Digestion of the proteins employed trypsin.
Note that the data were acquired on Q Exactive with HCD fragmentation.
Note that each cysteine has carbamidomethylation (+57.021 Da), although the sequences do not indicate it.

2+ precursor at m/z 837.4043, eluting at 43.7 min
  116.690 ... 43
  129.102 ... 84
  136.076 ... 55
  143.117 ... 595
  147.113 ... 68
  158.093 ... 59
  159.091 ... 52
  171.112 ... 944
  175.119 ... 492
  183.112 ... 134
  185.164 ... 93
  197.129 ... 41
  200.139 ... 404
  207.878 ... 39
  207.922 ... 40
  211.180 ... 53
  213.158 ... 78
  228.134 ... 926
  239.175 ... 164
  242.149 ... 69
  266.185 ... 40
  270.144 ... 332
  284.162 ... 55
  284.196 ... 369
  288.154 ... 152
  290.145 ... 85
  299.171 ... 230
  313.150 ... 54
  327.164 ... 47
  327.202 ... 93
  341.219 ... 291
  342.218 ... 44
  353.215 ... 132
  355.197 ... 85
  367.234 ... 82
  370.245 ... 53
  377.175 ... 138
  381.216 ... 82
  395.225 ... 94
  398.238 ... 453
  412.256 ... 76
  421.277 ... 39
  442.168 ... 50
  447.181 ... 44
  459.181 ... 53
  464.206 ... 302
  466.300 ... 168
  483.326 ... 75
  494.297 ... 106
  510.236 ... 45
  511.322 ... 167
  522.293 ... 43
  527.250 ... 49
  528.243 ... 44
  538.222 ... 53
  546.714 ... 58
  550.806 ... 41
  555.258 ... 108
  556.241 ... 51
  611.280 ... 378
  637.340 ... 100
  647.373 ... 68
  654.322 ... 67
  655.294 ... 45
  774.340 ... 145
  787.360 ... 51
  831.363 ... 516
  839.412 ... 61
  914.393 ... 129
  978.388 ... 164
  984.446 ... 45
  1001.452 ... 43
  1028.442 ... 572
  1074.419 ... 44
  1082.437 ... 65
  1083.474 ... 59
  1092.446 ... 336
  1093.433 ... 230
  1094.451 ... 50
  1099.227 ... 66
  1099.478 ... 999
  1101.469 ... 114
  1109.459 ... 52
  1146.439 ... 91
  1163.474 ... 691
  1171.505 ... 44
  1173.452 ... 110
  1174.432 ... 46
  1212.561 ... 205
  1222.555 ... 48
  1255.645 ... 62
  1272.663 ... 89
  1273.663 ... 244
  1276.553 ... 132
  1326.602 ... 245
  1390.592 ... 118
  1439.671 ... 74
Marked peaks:
1099.48,y10-CH4SO
171.11,b2
228.13,internal-LN
1163.47,y10
143.12,a2
1028.44,y9-CH4SO
831.36,y7
175.12,y1
398.24,b4
200.14,internal-LN-CO
611.28,y5
284.20,b3
1092.45,y9
464.21,y4
341.22,internal-LNI
1326.60,y12-CH4SO
299.17,internal-NIA
1212.56,y11-CH4SO
511.32,b5
978.39,y8
774.34,y6
377.18,y3
1276.55,y11
914.39,y8-CH4SO
1390.59,y12
494.30,b5-NH3
185.16,internal-VL-CO
327.20,internal-VLN
1146.44,y10-NH3
290.15,y2
381.22,b4-NH3
213.16,internal-VL
412.26,internal-LNIA
483.33,a5
158.09,y1-NH3
546.71,y9++
136.08,Y immonium
370.25,a4
447.18,y4-NH3
1074.42,y9-H2O
266.19,b3-H2O
ID: AVLNIANM[Oxidation]GYFSSDR
Probability correct: 0.99
PTMs: oxidation on M8; Formula: C72H112N20O24S; Monoisotopic mass: 1672.7879 Da; Mass error: +3.7 ppm; Explained intensity: 71%; Backbone bonds with an ion: 13 of 14; Measured neutral mass: 1672.794 Da